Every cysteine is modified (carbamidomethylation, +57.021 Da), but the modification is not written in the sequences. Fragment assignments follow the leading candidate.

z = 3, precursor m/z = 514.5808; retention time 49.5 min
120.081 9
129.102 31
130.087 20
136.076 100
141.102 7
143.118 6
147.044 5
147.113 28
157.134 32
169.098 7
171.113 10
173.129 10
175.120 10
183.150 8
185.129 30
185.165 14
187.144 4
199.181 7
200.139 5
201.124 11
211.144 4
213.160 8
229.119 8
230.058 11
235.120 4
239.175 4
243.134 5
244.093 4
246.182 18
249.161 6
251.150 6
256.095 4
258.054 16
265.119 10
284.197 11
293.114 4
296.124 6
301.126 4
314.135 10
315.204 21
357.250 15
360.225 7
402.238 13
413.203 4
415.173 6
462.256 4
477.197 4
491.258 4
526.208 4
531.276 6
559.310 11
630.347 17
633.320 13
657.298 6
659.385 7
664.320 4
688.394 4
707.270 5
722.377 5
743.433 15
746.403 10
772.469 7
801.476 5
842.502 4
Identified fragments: y1 +K (147.113) | y2 +V (246.182) | y4 +TD (462.256) | y5 +P (559.310) | y6 +Y (722.377) | b2 +YE (293.114) | y1-H2O (129.102) | y1-NH3 (130.087) | a2 (265.119) | internal PTD-H2O (296.124) | internal PTD (314.135) | internal PTDV (413.203) | internal NYH (415.173) | internal YPTD (477.197) | imm(Y) (136.076)
Shortlist:
1) YENYHLYPTDVK, very strong, 99%
Modifications: none | Elemental formula: C72H100N16O22 | Calculated mass: 1540.7198 Da | Explained intensity: 37% | Protein match: Glutathione S-transferase (PMI0668, B4ET07) | Protein positions: 77-88 | Taxon: Proteus mirabilis | Observed mass: 1540.721 Da
Further peaks fit a co-eluting peptide: ALVIVESPAK (2+, m/z 513.81): b2 (185.129) | b3 (284.197) | y3 (315.204) | y4 (402.238) | y5 (531.276) | y6 (630.347) | y7 (743.433) | y8 (842.502)

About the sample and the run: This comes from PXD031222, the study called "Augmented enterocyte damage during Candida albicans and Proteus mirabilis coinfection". Species in the dataset: Candida albicans and Proteus mirabilis HI4320. Experimental condition: strain: HI4320; medium: KBM cell culture medium; treatment: none (unconditioned medium); time: 5 h. Digest: trypsin. These spectra were measured on Q Exactive HF.